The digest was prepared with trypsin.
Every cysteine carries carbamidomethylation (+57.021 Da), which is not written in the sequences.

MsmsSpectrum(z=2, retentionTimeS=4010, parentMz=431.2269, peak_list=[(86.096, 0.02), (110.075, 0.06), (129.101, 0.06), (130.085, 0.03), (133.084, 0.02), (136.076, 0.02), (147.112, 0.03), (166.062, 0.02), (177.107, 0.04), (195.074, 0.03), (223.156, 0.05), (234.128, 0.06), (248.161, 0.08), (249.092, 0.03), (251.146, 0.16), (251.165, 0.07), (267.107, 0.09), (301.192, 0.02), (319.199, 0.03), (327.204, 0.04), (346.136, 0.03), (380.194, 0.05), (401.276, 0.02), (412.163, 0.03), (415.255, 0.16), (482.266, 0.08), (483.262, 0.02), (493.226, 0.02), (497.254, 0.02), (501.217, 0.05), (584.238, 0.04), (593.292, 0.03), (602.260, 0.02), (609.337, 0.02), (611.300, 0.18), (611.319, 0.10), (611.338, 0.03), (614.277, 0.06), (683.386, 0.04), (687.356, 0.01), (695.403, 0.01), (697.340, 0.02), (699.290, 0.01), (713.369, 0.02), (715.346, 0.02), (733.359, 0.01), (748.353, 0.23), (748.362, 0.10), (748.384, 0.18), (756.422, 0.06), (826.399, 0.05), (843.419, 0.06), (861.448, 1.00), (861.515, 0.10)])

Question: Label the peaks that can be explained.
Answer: p = 861.448, y5 = 611.300, b2 = 251.146, y6 = 748.362, y2 = 248.161, y4 = 482.266, y1-H2O = 129.101, b3 = 380.194, a2 = 223.156, y1-NH3 = 130.085, y5-H2O = 593.292, y1 = 147.112, y3 = 319.199, y3-H2O = 301.192, b6 = 715.346, b6-H2O = 697.340, L/I immonium = 86.096, Y immonium = 136.076

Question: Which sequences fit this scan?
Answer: LHEYATK (99%)

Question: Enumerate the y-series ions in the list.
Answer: y1, y2, y3, y4, y5 and y6.

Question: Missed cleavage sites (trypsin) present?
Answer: None.

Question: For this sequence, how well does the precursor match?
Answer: The error is 0.0 ppm relative to the theoretical m/z of 431.2269.